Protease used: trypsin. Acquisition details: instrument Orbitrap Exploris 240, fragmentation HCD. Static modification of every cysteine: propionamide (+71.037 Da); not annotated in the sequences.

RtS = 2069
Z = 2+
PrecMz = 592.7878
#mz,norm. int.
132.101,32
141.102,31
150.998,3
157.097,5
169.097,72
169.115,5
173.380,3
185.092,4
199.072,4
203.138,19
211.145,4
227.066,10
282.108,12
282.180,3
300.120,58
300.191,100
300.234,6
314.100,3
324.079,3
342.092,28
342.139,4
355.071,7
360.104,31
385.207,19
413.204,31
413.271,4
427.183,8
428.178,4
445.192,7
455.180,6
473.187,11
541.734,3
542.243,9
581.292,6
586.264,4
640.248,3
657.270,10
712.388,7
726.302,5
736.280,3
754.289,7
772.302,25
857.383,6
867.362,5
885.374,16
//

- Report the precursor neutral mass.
  1183.561 Da, i.e. (m/z − 1.00728) × 2.

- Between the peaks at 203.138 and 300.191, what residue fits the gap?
  Gap: 97.053 | Match: proline (P) | Residue mass: 97.053

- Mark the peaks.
  y1 132.101; y2 203.138; y3 300.191; y4 413.271; y7 712.388; b3 360.104; b4 473.187; b6 657.270; b7 772.302; b8 885.374; y3-18 282.180; b2-18 227.066; b3-18 342.092; b4-18 455.180; b7-18 754.289; b8-18 867.362; a4 445.192; a8 857.383; int. PA-28 141.102; int. PS-28 157.097; int. PA 169.097; int. PS 185.092; int. LP 211.145; int. PSD-18 282.108; int. PSD 300.120; int. DLPS 413.204; int. PSDLPA 581.292

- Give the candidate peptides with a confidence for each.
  {"EDDLPSDLPAL": 0.99}

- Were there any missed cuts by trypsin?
  It has none.

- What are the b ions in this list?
  b3, b4, b6, b7 and b8.

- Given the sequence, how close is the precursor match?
  theoretical_mz=592.7877; error=+0.2 ppm.